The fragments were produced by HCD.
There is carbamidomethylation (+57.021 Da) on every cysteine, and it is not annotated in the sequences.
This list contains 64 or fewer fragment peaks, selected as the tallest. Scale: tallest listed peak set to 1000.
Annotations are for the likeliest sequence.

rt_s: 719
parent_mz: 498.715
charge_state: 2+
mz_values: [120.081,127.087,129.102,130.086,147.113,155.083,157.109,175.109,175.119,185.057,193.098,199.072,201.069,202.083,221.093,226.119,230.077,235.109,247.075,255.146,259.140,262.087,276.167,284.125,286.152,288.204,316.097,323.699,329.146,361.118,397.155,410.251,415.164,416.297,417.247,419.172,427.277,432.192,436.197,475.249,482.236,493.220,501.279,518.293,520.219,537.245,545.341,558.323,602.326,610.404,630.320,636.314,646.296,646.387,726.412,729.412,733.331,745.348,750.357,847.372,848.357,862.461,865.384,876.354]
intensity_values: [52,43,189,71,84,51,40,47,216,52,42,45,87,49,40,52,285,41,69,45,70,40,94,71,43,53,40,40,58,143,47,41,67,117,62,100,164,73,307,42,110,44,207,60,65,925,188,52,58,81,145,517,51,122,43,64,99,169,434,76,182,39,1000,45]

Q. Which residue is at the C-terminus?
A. R (arginine).

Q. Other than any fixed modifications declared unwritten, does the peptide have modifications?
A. Yes. What should be reported: deamidation on N2.

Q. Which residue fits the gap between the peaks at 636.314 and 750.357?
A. The spacing comes out at 114.043. That corresponds to asparagine (N), residue mass 114.043.

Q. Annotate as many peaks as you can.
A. {"y_1-H2O": 157.109, "y_1": 175.119, "int N[+0.9840]N-CO": 202.083, "int N[+0.9840]N": 230.077, "b_2": 247.075, "y_2-NH3": 259.140, "int TC": 262.087, "y_2": 276.167, "int N[+0.9840]NV": 329.146, "b_3": 361.118, "y_3-NH3": 419.172, "y_3": 436.197, "y_4-NH3": 520.219, "y_4": 537.245, "y_5": 636.314, "y_6-NH3": 733.331, "y_6": 750.357, "y_7-H2O": 847.372, "y_7-NH3": 848.357, "y_7": 865.384}

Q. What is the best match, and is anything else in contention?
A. MN[+0.9840]NVTCTR 0.99